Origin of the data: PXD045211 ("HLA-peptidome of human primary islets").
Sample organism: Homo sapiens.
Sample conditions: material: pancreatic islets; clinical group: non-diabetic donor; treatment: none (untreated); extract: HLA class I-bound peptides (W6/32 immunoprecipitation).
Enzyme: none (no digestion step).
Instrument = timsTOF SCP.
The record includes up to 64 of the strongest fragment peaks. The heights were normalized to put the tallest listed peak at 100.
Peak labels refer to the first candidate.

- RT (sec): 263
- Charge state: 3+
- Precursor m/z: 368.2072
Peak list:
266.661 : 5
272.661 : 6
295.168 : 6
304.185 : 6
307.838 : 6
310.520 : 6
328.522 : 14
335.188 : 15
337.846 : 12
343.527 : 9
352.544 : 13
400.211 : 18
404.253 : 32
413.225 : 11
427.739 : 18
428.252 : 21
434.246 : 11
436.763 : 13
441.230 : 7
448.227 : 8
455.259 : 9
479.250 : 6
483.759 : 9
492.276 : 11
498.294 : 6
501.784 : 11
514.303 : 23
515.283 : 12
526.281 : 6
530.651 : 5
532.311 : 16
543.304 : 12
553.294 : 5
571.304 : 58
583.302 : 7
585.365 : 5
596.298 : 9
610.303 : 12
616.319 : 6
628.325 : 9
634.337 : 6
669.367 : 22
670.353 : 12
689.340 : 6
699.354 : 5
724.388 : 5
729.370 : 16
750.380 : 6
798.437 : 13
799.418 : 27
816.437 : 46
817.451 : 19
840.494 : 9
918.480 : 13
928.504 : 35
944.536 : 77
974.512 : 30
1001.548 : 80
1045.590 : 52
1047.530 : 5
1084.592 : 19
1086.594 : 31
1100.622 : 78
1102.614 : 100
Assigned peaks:
404.253  y4
532.311  y5 +Q
266.661  y5^2+
669.367  y6 +H
335.188  y6^2+
816.437  y7 +F
944.536  y8 +K
1045.590  y9 +T
434.246  b4
571.304  b5 +H
699.354  b6 +Q
514.303  y5-18
515.283  y5-17
798.437  y7-18
799.418  y7-17
400.211  y7-17^2+
553.294  b5-18
441.230  b8-18^2+
543.304  a5
1102.614  parent
413.225  internal-KFH
817.451  y7 M+1
Matches:
  GTKFHQSIGK (almost certain, 99%)
Modifications: none; Formula: C49H79N15O14; Calculated monoisotopic mass: 1101.5931 Da; Share of listed intensity explained: 50%; From protein: Set1/Ash2 histone methyltransferase complex subunit ASH2 (ASH2L, Q9UBL3); Location: 465-474; Residues whose order the peaks leave open: S7-K10